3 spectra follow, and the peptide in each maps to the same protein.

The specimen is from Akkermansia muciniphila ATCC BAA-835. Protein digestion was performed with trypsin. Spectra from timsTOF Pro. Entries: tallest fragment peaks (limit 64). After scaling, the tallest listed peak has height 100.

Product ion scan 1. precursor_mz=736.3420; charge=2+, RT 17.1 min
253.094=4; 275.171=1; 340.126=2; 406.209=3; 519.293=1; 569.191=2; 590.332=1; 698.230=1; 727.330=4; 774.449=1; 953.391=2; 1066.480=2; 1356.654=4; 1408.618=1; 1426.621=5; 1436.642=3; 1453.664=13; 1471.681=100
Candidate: DHSNDELAAIMAGK
ID confidence: very high
Fragment matches: 275.171: y3; 406.209: y4; 519.293: y5; 590.332: y6; 774.449: y8; 1356.654: y13; 253.094: b2; 340.126: b3; 569.191: b5; 698.230: b6; 953.391: b9; 1066.480: b10; 727.330: precursor-H2O++; 1471.681: precursor

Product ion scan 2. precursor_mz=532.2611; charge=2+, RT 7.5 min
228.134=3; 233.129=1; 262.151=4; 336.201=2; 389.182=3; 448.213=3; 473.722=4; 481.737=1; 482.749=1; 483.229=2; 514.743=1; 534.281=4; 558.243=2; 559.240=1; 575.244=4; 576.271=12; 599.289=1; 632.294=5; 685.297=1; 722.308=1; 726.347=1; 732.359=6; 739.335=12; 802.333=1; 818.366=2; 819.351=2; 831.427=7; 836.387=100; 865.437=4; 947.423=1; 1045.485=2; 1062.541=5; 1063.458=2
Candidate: VQPYQADSR
ID confidence: very high
Fragment matches: 262.151: y2; 448.213: y4; 576.271: y5; 739.335: y6; 836.387: y7; 228.134: b2; 559.240: y5-NH3; 722.308: y6-NH3; 947.423: y8-NH3; 473.722: y8-H2O++; 389.182: internal-QPY; 575.244: internal-PYQAD

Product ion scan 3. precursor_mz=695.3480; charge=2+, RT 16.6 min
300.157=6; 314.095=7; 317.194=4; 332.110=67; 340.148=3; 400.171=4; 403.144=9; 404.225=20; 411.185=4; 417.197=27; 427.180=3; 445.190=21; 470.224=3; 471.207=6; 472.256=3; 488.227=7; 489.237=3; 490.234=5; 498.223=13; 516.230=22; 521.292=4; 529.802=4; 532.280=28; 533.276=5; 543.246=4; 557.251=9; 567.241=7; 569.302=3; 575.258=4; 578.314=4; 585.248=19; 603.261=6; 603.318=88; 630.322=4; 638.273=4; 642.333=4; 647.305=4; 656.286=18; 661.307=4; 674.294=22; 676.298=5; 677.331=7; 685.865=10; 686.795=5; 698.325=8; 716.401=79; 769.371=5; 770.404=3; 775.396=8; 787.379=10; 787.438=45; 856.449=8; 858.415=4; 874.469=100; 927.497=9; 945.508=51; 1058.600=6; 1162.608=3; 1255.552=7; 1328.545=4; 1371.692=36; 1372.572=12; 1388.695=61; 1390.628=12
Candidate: SEDLASAIAQSAAR
ID confidence: very high
Fragment matches: 317.194: y3; 404.225: y4; 532.280: y5; 603.318: y6; 716.401: y7; 787.438: y8; 874.469: y9; 945.508: y10; 1058.600: y11; 529.802: y11++; 332.110: b3; 445.190: b4; 516.230: b5; 603.261: b6; 674.294: b7; 787.379: b8; 858.415: b9; 770.404: y8-NH3; 856.449: y9-H2O; 927.497: y10-H2O; 521.292: y11-NH3++; 578.314: y12-H2O++; 314.095: b3-H2O; 427.180: b4-H2O; 498.223: b5-H2O; 585.248: b6-H2O; 656.286: b7-H2O; 769.371: b8-H2O; 417.197: a4

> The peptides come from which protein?
Peptidase M16 domain protein (Amuc_0576, B2UPD6).

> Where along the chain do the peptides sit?
SEDLASAIAQSAAR (384-397), VQPYQADSR (465-473), DHSNDELAAIMAGK (555-568).

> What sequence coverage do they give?
37 out of 1442 residues (3%).